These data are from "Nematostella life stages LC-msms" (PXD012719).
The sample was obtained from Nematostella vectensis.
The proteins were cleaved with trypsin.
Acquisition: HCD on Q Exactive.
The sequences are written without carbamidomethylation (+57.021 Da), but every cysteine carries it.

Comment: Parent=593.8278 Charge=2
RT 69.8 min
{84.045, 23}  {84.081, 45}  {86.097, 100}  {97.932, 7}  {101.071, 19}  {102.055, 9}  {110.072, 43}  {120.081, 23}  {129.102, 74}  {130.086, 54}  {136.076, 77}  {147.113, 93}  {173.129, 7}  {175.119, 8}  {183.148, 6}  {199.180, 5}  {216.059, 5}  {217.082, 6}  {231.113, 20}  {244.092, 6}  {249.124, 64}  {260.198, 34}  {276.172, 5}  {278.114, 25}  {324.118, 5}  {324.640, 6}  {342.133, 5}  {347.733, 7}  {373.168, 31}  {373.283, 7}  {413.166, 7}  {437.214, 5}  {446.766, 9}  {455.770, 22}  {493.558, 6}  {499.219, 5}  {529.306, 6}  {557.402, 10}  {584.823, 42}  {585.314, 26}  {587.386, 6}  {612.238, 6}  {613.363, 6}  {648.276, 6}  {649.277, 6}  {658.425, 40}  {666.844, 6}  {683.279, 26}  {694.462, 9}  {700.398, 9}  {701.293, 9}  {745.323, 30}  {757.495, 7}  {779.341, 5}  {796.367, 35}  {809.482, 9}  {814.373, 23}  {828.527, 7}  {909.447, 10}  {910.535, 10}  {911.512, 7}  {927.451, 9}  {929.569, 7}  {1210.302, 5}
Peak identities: 147.113 y1; 260.198 y2; 373.283 y3; 557.402 y5; 694.462 y6; 347.733 y6++; 809.482 y7; 910.535 y8; 455.770 y8++; 529.306 y9++; 701.293 b6; 814.373 b7; 927.451 b8; 129.102 y1-H2O; 130.086 y1-NH3; 446.766 y8-H2O++; 612.238 b5-H2O; 683.279 b6-H2O; 796.367 b7-H2O; 909.447 b8-H2O; 102.055 a1; 249.124 a2; 584.823 precursor-H2O++; 585.314 precursor-NH3++; 217.082 internal-TD; 437.214 internal-DHAL; 84.045 immonium E-H2O; 84.081 immonium K-NH3; 86.097 immonium L/I; 110.072 immonium H; 120.081 immonium F
Proposed sequence: EFTDHALILK, probability 99%
Mods: none | Error: +1.4 ppm | Explained intensity: 68% | Backbone bonds with an ion: 9 of 9 | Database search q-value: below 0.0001 | Protein: Branched-chain-amino-acid aminotransferase (v1g246094, A7SLW1) | Species: Nematostella vectensis | Precursor neutral mass: 1185.641 Da
Probably mixed in: EETAVATVVIR (2+, m/z 594.34): 175.119 y1; 587.386 y5; 658.425 y6; 757.495 y7; 828.527 y8